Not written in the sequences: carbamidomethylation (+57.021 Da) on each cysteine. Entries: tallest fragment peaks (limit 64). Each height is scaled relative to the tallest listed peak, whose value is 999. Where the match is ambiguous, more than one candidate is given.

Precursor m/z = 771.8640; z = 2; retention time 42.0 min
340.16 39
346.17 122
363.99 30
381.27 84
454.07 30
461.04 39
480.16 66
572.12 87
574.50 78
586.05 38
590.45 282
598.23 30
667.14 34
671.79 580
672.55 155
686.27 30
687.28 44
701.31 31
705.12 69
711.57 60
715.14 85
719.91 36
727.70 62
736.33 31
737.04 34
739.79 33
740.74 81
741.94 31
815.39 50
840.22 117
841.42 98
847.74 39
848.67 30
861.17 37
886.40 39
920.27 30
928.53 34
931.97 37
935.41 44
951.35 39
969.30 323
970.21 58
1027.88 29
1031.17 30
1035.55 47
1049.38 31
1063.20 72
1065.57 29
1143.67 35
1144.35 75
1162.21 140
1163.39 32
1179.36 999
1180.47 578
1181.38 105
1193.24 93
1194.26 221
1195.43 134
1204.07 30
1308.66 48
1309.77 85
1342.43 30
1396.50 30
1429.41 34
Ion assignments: y3 at 381.27; y4 at 480.16; y7 at 840.22; y8 at 969.30; y10 at 1179.36; y10^2 at 590.45; y11 at 1342.43; y11^2 at 671.79; y12 at 1429.41; y12^2 at 715.14; b4 at 461.04; b9 at 1063.20; b10 at 1162.21; b12 at 1396.50; y8-18 at 951.35; b3-18 at 346.17; b10-18 at 1144.35; y8 M+1 at 970.21; b10 M+1 at 1163.39; y10 M+1 at 1180.47
Peptide: LSM[+31.9898]PIECAEVFSK
Certainty: 90%
Also possible: n/a
Modifications: dioxidation on M3
Chemical formula: C66H107N15O23S2
Mass error: +1.9 ppm
Species: Mus musculus
Observed mass: 1541.713 Da

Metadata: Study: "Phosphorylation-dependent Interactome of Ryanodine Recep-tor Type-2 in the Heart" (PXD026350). Taxonomy: Mus musculus. Conditions of this sample: material: heart ventricle lysate. Peptides were generated by digestion with trypsin. For these measurements the instrument was LTQ Orbitrap Discovery and fragmentation was done by CID. Expect fragment mass errors of up to 0.5 m/z.